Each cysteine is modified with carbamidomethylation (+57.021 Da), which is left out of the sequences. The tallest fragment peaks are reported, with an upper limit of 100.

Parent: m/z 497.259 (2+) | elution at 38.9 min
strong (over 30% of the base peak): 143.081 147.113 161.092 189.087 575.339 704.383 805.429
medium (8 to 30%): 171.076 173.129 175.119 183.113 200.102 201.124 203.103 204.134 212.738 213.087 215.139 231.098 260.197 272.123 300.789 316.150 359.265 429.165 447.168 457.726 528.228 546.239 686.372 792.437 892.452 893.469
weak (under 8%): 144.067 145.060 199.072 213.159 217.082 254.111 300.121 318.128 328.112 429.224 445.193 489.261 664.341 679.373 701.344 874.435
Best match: TSTESEVLK
Estimated confidence: high, 99%
PTMs: none
Molecular formula: C41H72N10O18
Theoretical neutral mass: 992.5026 Da
Bonds covered: 6 of 8
Peak identities: a2 161.092; y7 805.429; y1 147.113; b2 189.087; y5 575.339; y6 704.383; y2 260.197; b2-H2O 171.076; internal-SEV 316.150; internal-TE-CO 203.103; y3 359.265; internal-TE 231.098; internal-TE-H2O 213.087; b3-H2O 272.123; y6-H2O 686.372; internal-ES 217.082; internal-STE-H2O 300.121; internal-VL 213.159; internal-ES-H2O 199.072; internal-ESEV 445.193; internal-STE 318.128

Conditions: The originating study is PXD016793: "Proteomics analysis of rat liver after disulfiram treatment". Sample: Rattus norvegicus. Digestion of the proteins employed trypsin. The instrument in this experiment was Q Exactive; ions were fragmented by HCD.